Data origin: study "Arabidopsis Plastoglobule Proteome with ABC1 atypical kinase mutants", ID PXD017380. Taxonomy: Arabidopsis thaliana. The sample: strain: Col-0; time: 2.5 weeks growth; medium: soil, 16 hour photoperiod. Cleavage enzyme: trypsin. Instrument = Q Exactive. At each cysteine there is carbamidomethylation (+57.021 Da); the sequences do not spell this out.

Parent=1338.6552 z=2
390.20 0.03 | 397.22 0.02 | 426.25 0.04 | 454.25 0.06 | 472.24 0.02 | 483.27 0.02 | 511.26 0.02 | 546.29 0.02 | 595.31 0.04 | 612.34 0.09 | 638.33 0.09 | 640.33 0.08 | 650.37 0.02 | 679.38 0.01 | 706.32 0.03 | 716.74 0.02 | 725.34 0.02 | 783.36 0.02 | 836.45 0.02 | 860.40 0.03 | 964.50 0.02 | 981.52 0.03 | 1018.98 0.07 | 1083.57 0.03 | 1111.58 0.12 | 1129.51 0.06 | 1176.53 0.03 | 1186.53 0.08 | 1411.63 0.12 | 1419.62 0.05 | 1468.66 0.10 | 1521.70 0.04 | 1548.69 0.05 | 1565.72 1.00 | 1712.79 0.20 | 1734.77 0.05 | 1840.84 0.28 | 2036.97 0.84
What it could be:
1. WPLGWPVGAFPGPQGPYYCGVGADK (0.90)
Formula: C128H174N30O32S
Precursor error: +12.2 ppm
Explained intensity: 86%
Bonds covered: 13 of 24
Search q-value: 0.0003
Fragment matches: 1565.72 is y15, 2036.97 is y20, 1840.84 is y18, 1712.79 is y16, 1411.63 is y13, 1111.58 is b10, 1468.66 is y14, 640.33 is b5, 1186.53 is y11, 1018.98 is y20^2, 1129.51 is y10, 454.25 is b4, 1548.69 is y15-NH3, 426.25 is a4, 390.20 is y4, 706.32 is y7, 472.24 is y5-NH3, 964.50 is b9, 397.22 is b3, 836.45 is b7, 650.37 is internal PLGWPV, 546.29 is y6, 783.36 is y15^2